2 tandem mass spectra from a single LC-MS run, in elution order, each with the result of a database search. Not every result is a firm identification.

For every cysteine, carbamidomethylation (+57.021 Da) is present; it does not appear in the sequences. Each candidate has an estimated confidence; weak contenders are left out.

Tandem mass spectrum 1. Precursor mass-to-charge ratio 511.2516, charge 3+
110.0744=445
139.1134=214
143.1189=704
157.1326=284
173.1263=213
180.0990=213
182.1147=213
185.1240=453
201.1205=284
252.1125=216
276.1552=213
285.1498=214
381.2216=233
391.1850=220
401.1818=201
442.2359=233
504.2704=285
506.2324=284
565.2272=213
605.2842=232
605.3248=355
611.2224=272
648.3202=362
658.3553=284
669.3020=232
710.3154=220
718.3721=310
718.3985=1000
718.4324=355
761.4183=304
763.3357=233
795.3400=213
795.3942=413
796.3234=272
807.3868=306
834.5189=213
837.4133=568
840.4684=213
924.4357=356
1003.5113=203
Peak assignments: no assignments
Sequences that fit: no peptide assigned

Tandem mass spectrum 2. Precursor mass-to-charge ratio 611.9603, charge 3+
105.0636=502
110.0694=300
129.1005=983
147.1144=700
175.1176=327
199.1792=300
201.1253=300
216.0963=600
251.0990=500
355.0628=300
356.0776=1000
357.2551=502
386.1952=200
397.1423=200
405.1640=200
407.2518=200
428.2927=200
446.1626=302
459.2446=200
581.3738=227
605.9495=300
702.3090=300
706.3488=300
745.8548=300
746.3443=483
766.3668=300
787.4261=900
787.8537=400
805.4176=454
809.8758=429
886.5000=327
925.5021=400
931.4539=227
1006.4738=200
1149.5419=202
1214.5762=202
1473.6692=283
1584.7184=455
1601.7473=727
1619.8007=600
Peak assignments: no assignments
Sequences that fit: unknown

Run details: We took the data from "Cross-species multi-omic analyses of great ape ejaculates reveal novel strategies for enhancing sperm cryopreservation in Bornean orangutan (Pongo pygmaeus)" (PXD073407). Species in the dataset: Pan troglodytes and Pongo pygmaeus. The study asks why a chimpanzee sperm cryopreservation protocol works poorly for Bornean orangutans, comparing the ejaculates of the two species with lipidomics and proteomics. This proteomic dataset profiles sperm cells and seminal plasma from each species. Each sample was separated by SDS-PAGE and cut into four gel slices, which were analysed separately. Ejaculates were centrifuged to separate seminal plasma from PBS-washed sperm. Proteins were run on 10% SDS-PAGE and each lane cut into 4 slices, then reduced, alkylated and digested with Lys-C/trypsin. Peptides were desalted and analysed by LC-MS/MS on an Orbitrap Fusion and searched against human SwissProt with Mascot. The sample: material: seminal plasma. Peptides were produced with trypsin as the protease. Tandem mass spectra were obtained on Orbitrap Fusion.